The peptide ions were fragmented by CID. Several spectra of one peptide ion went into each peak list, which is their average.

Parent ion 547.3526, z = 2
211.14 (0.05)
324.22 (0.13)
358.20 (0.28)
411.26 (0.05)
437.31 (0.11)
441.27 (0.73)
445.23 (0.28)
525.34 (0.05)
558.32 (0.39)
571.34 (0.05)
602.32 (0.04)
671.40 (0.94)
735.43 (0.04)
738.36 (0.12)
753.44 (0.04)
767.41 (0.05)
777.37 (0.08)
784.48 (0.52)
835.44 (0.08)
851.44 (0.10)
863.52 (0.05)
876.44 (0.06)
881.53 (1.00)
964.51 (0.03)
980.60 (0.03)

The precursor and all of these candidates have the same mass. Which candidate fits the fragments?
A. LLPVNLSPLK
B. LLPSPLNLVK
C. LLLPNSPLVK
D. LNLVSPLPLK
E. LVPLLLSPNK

E, LVPLLLSPNK. Ion matches (b and y): 3 for A, 4 for B, 3 for C, 1 for D and 8 for E.

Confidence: near certain, 99%
Ions assigned: {"PL internal": 211.14, "PLL internal": 324.22, "y3": 358.20, "LLSP internal": 411.26, "PLLL internal": 437.31, "y8^2": 441.27, "y4": 445.23, "y5": 558.32, "y6": 671.40, "y7": 784.48, "y8-18": 863.52, "y8": 881.53, "y9": 980.60}